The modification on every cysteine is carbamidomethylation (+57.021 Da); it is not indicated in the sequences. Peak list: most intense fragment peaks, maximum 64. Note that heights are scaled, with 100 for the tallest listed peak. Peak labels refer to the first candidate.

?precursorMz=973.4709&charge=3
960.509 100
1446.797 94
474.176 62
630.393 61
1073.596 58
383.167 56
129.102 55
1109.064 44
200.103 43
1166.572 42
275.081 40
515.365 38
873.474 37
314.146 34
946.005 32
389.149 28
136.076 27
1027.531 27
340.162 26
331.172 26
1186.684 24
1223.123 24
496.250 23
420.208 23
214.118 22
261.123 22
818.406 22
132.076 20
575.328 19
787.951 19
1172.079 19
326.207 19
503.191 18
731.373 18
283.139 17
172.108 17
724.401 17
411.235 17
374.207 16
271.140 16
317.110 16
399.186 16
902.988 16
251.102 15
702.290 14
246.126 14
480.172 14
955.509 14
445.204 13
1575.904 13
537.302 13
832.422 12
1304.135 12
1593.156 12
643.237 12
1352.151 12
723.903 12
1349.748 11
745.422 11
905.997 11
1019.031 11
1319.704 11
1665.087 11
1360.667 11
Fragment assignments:
y4: 515.365
y5 +D: 630.393
y6 +D: 745.422
y8 +GA: 873.474
y9 +S: 960.509
y10 +I: 1073.596
y10(2+): 537.302
y11 +L: 1186.684
y12 +Y: 1349.748
y13 +P: 1446.797
y13(2+): 723.903
y14(2+) +K: 787.951
y18(2+): 946.005
y19(2+) +Y: 1027.531
y20(2+) +Y: 1109.064
y21(2+) +D: 1166.572
y22(2+) +I: 1223.123
b2 +(carb)-GV: 200.103
b3 +N: 314.146
b4 +C: 474.176
b6 +ID: 702.290
y1-18: 129.102
y19-17(2+): 1019.031
a2: 172.108
internal VN: 214.118
internal YS: 251.102
internal PY: 261.123
internal NC: 275.081
internal SGGD: 317.110
internal PYL: 374.207
internal CID: 389.149
internal NCID: 503.191
immonium Y: 136.076
y13(2+) 13C: 724.401
Proposed peptide: (carb)-GVNCIDYYSGGDKPYLISGADDRLVK
Match confidence: 0.99
Molecular formula: C127H196N34O43S
Organism: Homo sapiens
Residues the ladder does not order: G1-V2, S9-D12, G19-A20, R23-K26

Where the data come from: organism=Homo sapiens. The enzyme used for digestion was trypsin. Tandem mass spectra were obtained by HCD.